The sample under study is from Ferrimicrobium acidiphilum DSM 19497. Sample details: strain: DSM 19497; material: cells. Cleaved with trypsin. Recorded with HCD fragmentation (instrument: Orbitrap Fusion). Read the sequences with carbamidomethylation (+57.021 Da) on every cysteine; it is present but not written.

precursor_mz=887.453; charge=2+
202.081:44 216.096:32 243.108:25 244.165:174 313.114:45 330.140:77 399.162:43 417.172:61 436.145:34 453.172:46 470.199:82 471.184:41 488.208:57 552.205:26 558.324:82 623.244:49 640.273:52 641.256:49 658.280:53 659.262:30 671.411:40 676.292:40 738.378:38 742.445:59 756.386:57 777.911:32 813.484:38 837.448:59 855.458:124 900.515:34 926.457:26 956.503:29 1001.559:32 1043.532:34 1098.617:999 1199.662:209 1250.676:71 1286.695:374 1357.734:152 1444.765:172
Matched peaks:
244.165	y2
558.324	y6
671.411	y7
742.445	y8
813.484	y9
900.515	y10
1001.559	y11
1098.617	y12
1199.662	y13
1286.695	y14
1357.734	y15
1444.765	y16
202.081	b2
330.140	b3
417.172	b4
488.208	b5
676.292	b7
777.911	y17-H2O²⁺
313.114	b3-NH3
399.162	b4-H2O
470.199	b5-H2O
471.184	b5-NH3
658.280	b7-H2O
659.262	b7-NH3
216.096	internal QS
243.108	internal NQ
Ranked matches:
#1 SNQSASTPTSAALGSAVPK, confident
Mods: none
Monoisotopic mass: 1772.8905 Da
Share of listed intensity explained: 81%
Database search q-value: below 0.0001
Protein match: DUF929 domain-containing protein (FEAC_12650, A0A0D8FV04)
Protein positions: 35-53
Precursor neutral mass: 1772.891 Da
Order taken from the database: S1-N2, G14-V17, P18-K19